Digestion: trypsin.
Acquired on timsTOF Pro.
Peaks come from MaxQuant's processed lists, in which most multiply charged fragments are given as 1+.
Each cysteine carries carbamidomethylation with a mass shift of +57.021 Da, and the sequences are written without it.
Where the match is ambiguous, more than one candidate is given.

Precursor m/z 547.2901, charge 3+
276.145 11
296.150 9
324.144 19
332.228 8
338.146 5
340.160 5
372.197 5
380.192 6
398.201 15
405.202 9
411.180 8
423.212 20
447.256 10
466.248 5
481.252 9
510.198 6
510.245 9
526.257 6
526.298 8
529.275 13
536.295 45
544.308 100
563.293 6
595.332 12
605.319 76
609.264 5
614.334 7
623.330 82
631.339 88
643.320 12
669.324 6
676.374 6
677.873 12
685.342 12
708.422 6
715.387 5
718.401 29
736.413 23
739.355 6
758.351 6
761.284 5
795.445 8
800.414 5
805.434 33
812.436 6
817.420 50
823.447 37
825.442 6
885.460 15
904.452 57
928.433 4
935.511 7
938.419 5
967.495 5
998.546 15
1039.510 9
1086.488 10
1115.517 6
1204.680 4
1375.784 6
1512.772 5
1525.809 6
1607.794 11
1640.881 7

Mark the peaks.
332.228	y3 +GKK
447.256	y4 +D
544.308	y5 +P
631.339	y6 +S
817.420	y7 +W
904.452	y8 +S
324.144	b2 +HW
423.212	b3 +V
536.295	b4 +L
623.330	b5 +S
736.413	b6 +I
823.447	b7 +S
526.298	y5-H2O
405.202	b3-H2O
605.319	b5-H2O
718.401	b6-H2O
805.434	b7-H2O
296.150	a2
595.332	a5
708.422	a6
795.445	a7
398.201	int PDGK

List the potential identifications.
HWVLSISWSPDGKK
Estimated confidence: 0.99

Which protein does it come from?
Notchless protein homolog 1 (Nle1, Q8VEJ4), residues 157 to 170.

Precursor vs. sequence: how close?
By calculation the m/z is 547.2912, which means an error of -2.0 ppm.

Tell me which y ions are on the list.
y3, y4, y5, y6, y7 and y8.